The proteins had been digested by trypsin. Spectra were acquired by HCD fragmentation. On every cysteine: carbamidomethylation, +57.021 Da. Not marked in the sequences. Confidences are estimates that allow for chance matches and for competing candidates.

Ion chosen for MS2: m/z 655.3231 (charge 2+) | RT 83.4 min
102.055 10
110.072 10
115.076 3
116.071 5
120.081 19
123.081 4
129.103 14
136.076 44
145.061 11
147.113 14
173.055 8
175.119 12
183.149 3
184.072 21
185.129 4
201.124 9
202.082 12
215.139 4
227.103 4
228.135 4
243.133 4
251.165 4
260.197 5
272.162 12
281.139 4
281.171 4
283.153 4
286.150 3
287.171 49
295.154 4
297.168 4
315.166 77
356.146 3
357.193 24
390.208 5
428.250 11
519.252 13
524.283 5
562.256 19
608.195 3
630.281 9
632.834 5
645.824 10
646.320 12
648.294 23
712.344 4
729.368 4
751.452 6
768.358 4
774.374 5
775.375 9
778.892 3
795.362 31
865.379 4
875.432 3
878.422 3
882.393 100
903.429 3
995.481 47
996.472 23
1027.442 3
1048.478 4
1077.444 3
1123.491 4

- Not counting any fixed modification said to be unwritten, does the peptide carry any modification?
  Yes. Mods: carbamylation on the N-terminus.

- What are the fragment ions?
  175.119 [y1], 390.208 [y3], 519.252 [y4], 648.294 [y5], 795.362 [y6], 882.393 [y7], 995.481 [y8], 145.061 [b1], 202.082 [b2], 315.166 [b3], 428.250 [b4], 286.150 [y2-NH3], 630.281 [y5-H2O], 865.379 [y7-NH3], 184.072 [b2-H2O], 287.171 [a3], 646.320 [parent-H2O++], 201.124 [internal LS], 102.055 [imm. E], 120.081 [imm. F]

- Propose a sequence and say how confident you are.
  [Carbamyl]-TGLLSFEESQR
Confidence in the match: 0.99